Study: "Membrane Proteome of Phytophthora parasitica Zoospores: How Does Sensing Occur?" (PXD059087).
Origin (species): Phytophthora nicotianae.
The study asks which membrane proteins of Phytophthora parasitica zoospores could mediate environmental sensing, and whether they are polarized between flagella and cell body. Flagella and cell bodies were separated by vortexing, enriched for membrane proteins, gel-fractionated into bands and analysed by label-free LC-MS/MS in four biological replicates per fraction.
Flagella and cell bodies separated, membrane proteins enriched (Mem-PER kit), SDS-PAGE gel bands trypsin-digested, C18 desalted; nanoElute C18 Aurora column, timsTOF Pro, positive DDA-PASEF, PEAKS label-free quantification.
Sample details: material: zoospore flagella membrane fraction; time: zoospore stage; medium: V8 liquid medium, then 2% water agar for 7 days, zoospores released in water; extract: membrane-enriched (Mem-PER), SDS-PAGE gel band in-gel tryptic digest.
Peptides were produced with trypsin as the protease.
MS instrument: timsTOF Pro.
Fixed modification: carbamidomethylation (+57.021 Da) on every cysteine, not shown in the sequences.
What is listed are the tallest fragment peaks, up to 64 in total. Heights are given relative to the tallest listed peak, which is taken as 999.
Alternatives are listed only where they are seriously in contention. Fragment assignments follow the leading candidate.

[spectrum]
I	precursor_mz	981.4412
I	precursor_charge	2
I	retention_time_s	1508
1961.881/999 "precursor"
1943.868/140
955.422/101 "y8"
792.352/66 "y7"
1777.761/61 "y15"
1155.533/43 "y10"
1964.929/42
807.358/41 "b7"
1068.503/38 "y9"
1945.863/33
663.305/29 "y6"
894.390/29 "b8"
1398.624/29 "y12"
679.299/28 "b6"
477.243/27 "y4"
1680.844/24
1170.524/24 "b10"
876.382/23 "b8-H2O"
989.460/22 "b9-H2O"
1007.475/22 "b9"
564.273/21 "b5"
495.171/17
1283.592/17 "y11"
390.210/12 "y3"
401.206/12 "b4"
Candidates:
* ALSEYDQSLYEDASTNR [99%]
Modifications: none | Calculated mass: 1960.8650 Da | Precursor mass error: +1.4 ppm | Explained intensity: 87% | Specificity: one end was not made by the enzyme | Residues the ladder does not order: A1-L2, S3-E4, D12-A13, T15-R17